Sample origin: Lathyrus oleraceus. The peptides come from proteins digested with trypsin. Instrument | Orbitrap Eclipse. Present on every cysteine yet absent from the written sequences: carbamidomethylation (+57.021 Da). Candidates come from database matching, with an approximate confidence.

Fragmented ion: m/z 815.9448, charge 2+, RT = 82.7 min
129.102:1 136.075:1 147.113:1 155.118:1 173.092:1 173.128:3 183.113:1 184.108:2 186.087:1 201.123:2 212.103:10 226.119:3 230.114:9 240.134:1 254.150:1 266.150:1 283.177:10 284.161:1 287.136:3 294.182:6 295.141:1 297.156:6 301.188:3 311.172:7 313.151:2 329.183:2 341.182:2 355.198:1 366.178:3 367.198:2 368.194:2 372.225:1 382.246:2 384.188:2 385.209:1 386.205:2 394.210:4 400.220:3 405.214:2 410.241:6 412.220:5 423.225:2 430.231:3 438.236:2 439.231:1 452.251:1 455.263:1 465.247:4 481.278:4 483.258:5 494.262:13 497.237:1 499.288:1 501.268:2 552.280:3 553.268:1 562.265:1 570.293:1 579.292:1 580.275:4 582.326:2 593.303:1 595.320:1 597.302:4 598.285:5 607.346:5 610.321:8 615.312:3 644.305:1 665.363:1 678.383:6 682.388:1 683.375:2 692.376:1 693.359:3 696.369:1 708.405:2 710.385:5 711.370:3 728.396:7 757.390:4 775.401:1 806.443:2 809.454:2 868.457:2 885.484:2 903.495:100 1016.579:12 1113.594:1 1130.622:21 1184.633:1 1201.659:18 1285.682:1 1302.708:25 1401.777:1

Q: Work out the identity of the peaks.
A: 903.50 -> y8; 1302.71 -> y12; 1130.62 -> y10; 1201.66 -> y11; 494.26 -> y4; 1016.58 -> y9; 212.10 -> b3-H2O; 230.11 -> b3; 610.32 -> int(PQAIAE); 311.17 -> b4-H2O; 728.40 -> b8; 678.38 -> y6; 294.18 -> y2; 410.24 -> int(IPQA); 297.16 -> int(PQA); 607.35 -> y5; 412.22 -> b5-H2O; 483.26 -> b6-H2O; 710.39 -> b8-H2O; 598.29 -> b7-NH3; 481.28 -> int(PQAIA); 597.30 -> b7-H2O; 711.37 -> b8-NH3; 615.31 -> b7; 430.23 -> b5; 287.14 -> int(TAN); 226.12 -> int(PQ); 400.22 -> int(TANI); 301.19 -> a4; 173.13 -> int(TV-CO); 885.48 -> y8-H2O; 423.23 -> y3; 405.21 -> y3-H2O; 201.12 -> int(TV); 329.18 -> b4; 501.27 -> b6; 806.44 -> y7; 386.21 -> int(VTAN); 183.11 -> int(TV-H2O); 147.11 -> y1; 1285.68 -> y12-NH3; 452.25 -> y8++; 129.10 -> y1-H2O; 1113.59 -> y10-NH3; 385.21 -> int(AIAE); 1401.78 -> y13; 186.09 -> int(AN); 1184.63 -> y11-NH3; 173.09 -> int(TA)

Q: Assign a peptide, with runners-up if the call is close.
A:
1. AGTVTANIPQAIAEFK (prob. 99%)